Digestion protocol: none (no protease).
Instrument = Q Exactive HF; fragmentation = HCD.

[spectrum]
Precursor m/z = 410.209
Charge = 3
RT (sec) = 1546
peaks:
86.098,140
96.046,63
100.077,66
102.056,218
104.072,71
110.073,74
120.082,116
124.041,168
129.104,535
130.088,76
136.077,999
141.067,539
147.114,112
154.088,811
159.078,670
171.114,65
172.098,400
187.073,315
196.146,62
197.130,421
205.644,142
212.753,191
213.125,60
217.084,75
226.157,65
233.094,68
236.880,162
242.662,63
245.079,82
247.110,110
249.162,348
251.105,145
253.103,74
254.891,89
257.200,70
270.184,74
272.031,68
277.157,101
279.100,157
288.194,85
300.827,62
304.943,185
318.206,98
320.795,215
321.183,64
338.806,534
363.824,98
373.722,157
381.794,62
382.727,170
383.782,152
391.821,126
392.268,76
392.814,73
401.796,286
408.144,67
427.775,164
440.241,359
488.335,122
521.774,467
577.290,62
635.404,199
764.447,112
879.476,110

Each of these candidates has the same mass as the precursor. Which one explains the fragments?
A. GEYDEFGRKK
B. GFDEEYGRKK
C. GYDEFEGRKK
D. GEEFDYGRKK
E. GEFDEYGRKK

Candidate A: GEYDEFGRKK.

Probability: 99%
Fragment ions:
immonium Y 136.08
a2 159.08
y1-H2O 129.10
y8++ 521.77
y7++ 440.24
b2 187.07
immonium E 102.06
y5 635.40
y6++ 382.73
y6-H2O++ 373.72
y4 488.34
immonium F 120.08
y6 764.45
y1 147.11
y7 879.48
y5++ 318.21
y1-NH3 130.09
y2-H2O 257.20
EYD internal 408.14
y9-H2O++ 577.29